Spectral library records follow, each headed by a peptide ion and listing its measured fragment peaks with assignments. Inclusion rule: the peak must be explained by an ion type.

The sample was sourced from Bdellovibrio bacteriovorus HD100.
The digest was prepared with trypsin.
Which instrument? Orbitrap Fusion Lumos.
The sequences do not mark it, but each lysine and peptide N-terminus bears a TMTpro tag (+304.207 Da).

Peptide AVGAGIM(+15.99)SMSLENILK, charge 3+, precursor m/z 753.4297
201.122 63 int(SL)
305.214 92 whole tag
357.176 67 int(LEN)
376.252 118 b1
451.319 771 y1
475.319 195 b2
532.345 91 b3
564.403 999 y2
603.378 190 b4
660.398 676 b5
677.488 146 y3
773.483 698 b6
791.530 225 y4
903.551 107 y5-NH3
920.516 110 b7
1007.548 91 b8
1138.591 83 b9
Match probability: 99%

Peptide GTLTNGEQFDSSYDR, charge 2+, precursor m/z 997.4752
175.119 347 y1
273.119 56 y2-NH3
290.145 33 y2
305.214 56 whole tag
362.235 157 b1
435.289 57 a2
436.182 55 y3-NH3
453.209 38 y3
463.283 192 b2
523.215 23 y4-NH3
540.239 60 y4
548.374 59 a3
558.357 24 b3-H2O
576.367 186 b3
609.261 45 y5-H2O
610.250 26 y5-NH3
627.272 999 y5
677.414 124 b4
725.276 32 y6-NH3
742.297 70 y6
791.458 90 b5
848.476 41 b6
889.369 48 y7
977.524 123 b7
988.969 261 prec-NH3++
1000.407 42 y8-NH3
1017.425 108 y8
1105.580 61 b8
1106.581 66 b8 isotope
1203.490 76 y10
1204.493 106 y10 isotope
1252.649 27 b9
1253.654 31 b9 isotope
1317.528 55 y11
1367.677 100 b10
1418.581 64 y12
1531.652 24 y13
Match probability: 99%

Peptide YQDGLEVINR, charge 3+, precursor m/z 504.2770
175.119 207 y1
243.134 165 int(LE)
272.135 242 y2-NH3
289.162 199 y2
305.214 386 whole tag
385.220 115 y3-NH3
402.246 529 y3
440.283 167 a1
468.278 780 b1
501.314 627 y4
596.337 225 b2
612.344 159 y5-H2O
630.356 999 y5
711.363 219 b3
743.440 118 y6
751.359 45 b4-NH3
768.385 762 b4
800.464 111 y7
853.474 61 a5
881.473 86 b5
915.491 71 y8
1010.511 59 b6
Match probability: 99%